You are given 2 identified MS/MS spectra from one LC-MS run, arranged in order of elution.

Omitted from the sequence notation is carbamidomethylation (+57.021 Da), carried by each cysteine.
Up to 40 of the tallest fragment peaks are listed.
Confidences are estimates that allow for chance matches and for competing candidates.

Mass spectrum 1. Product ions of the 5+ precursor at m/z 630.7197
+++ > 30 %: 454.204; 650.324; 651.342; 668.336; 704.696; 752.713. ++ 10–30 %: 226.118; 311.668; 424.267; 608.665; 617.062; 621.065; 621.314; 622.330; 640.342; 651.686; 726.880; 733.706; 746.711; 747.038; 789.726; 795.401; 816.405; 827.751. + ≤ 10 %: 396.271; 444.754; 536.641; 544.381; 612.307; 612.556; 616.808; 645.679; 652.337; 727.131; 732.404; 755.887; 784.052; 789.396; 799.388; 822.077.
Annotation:
226.12: internal PQ
424.27: internal ARPV
444.75: y8^2
454.20: b4-H2O
536.64: y14^3
608.67: y16^3
640.34: a6
650.32: b6-H2O
668.34: b6
704.70: y18^3
732.40: y7
733.71: y19^3
752.71: y20^3
795.40: y21^3
827.75: y22^3
Proposed sequence: EDARPVPQGSCQSELHRALERLAASQSR isolated at M+1
Conf.: high, 90%
Measured neutral mass: 3148.562 Da (M+1 peak)

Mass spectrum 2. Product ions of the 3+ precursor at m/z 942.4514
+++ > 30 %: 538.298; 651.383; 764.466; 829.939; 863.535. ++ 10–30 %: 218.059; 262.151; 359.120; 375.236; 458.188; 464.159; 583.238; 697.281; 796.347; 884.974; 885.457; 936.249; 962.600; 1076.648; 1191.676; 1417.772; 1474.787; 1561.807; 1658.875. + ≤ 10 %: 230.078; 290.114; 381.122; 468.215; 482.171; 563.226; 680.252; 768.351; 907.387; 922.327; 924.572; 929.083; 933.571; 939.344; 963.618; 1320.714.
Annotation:
218.06: b2
230.08: internal DN
262.15: y2
359.12: internal DNE
375.24: y3
381.12: b3
458.19: internal VDNE
464.16: b4-H2O
482.17: b4
538.30: y4
563.23: b5-H2O
583.24: internal PSGPED
651.38: y5
764.47: y6
829.94: y15^2
863.54: y7
885.46: y16-NH3^2
922.33: b8-NH3
939.34: b8
962.60: y8
1076.65: y9
1191.68: y10
1320.71: y11
1417.77: y12
1474.79: y13
1658.88: y15
Proposed sequence: GCYTVDNEVQPSGPEDNVVIIYLSR isolated at M+1
Conf.: high, 85%
Other candidates: GCYTVDNEVQ(deam)PSGPEDNVVIIYLSR - very low, 5%
Deamidation and a 13C precursor both add about 1 Da.
Measured neutral mass: 2824.332 Da (M+1 peak)

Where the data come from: Sample: Homo sapiens. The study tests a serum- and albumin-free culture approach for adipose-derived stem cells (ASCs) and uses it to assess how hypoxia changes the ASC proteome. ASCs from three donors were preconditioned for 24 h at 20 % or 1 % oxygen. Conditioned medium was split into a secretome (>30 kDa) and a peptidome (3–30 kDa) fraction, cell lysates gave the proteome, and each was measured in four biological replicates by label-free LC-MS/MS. Sample details: strain: primary adipose-derived stem cells; medium: StemPro E8 serum- and albumin-free medium; time: 24 h preconditioning; method: nanoUPLC C18 reversed phase, Q Exactive Plus, positive mode, label-free. Peptides were generated by digestion with trypsin. Fragmented by HCD.